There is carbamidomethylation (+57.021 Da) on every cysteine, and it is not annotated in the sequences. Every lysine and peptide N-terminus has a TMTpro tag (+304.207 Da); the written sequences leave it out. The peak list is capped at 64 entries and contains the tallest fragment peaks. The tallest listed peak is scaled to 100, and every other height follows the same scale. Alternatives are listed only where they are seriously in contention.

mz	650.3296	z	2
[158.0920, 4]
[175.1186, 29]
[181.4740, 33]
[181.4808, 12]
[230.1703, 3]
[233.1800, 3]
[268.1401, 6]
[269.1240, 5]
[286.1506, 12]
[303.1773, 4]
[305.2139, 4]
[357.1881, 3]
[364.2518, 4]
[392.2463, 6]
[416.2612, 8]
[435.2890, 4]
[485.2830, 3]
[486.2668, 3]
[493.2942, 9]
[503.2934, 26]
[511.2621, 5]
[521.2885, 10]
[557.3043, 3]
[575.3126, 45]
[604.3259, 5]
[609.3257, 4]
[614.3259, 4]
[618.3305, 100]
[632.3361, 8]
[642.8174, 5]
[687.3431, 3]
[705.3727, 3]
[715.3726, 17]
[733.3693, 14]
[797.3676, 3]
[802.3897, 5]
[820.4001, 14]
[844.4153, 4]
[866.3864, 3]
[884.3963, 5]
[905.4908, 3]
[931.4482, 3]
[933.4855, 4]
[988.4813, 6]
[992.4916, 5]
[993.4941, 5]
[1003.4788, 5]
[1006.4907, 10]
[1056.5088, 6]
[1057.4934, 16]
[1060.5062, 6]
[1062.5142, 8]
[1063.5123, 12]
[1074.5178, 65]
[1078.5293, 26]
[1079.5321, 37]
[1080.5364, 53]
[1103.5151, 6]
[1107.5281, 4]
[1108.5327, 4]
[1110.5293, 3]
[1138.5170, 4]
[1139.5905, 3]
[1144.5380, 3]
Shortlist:
1) SEM[+15.9949]ESLQR: 99%
Mods: oxidation on M3; Elemental formula: C46[13C]7H91N13[15N]2O20S; Precursor mass error: -1.1 ppm; Bond coverage: 7 of 7; Precursor neutral mass: 1298.645 Da; Order not shown by the fragments: none
Assigned peaks: 618.3305 [prec-CH4SO 2+] | 175.1186 [y1] | 503.2934 [y4] | 715.3726 [y6-CH4SO] | 733.3693 [b4-CH4SO] | 820.4001 [b5-CH4SO] | 286.1506 [y2-NH3] | 521.2885 [b2] | 493.2942 [a2] | 632.3361 [y5] | 416.2612 [y3] | 392.2463 [b1] | 884.3963 [b5] | 604.3259 [b3-CH4SO] | 614.3259 [y5-H2O] | 158.0920 [y1-NH3] | 933.4855 [b6-CH4SO] | 1108.5327 [b7-H2O M+1] | 303.1773 [y2] | 844.4153 [y7-CH4SO] | 1107.5281 [b7-H2O] | 305.2139 [tag ion] | 364.2518 [a1] | 866.3864 [b5-H2O] | 486.2668 [y4-NH3] | 797.3676 [b4] | 485.2830 [y4-H2O]

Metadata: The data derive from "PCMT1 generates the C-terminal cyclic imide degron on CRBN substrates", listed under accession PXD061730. The study covers Homo sapiens and Mus musculus. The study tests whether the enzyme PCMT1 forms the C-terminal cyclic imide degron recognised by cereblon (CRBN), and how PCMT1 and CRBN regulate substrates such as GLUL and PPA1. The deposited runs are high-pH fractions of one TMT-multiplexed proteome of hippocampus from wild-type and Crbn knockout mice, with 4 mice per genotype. Sample details: run type: fraction series; material: hippocampus; tmt channels: wild type and Crbn knockout mice (4 each); fraction: 10. The digesting enzyme was trypsin. Which instrument and fragmentation? Orbitrap Eclipse and HCD.